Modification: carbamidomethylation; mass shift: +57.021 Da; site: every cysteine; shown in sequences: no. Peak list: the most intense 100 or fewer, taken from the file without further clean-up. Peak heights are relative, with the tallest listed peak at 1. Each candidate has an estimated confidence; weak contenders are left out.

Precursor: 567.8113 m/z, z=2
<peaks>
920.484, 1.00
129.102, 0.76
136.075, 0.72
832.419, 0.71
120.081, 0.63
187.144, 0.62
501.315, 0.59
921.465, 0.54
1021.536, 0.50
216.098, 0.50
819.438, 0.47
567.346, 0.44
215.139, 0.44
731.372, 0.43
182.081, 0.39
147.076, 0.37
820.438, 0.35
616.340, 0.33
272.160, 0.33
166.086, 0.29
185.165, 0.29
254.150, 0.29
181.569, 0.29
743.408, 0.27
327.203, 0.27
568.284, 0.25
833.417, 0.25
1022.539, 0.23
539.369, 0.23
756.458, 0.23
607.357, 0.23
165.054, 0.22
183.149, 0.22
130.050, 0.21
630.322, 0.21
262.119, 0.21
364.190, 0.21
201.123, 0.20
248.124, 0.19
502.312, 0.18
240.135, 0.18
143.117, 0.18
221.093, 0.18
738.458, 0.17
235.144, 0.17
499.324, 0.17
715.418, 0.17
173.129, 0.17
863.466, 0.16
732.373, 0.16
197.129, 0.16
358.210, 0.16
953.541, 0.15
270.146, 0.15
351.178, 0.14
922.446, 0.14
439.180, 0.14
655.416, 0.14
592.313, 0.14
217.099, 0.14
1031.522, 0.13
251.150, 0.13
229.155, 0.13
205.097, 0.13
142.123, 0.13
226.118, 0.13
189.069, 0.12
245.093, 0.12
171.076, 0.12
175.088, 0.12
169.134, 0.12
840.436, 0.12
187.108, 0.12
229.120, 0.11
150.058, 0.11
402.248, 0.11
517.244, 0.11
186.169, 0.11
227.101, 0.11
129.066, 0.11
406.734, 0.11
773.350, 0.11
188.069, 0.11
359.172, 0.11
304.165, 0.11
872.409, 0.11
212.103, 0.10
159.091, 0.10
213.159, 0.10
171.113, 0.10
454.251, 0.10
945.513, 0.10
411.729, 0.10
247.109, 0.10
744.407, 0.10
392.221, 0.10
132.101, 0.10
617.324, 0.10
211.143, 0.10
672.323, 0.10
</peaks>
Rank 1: LTGSDRIPIY
P(correct): 0.99
Modified residues: none
Calculated monoisotopic mass: 1133.6081 Da
Matched intensity: 25%
Bond coverage: 6 of 9
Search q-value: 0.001
Neutral mass: 1133.608 Da
Order taken from the database: S4-R6, P8-I9
Fragment assignments: y8 at 920.484, imm. Y at 136.075, a2 at 187.144, y9 at 1021.536, b2 at 215.139, y1 at 182.081, b3 at 272.160, b3-H2O at 254.150, b7 at 743.408, y9 iso1 at 1022.539, b6 at 630.322, y7 at 863.466, b2-H2O at 197.129, b9 at 953.541, b8-H2O++ at 411.729, b7 iso1 at 744.407, y3 at 392.221

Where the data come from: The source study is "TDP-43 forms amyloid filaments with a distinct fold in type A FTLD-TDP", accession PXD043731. In terms of species, the sample is from Homo sapiens. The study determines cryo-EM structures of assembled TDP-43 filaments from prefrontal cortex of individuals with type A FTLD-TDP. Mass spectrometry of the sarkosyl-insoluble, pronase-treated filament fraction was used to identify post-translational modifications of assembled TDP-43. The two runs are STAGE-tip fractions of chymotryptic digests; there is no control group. Proteolytic enzyme: chymotrypsin. Peptides were fragmented with HCD and the spectra were recorded on Orbitrap Eclipse.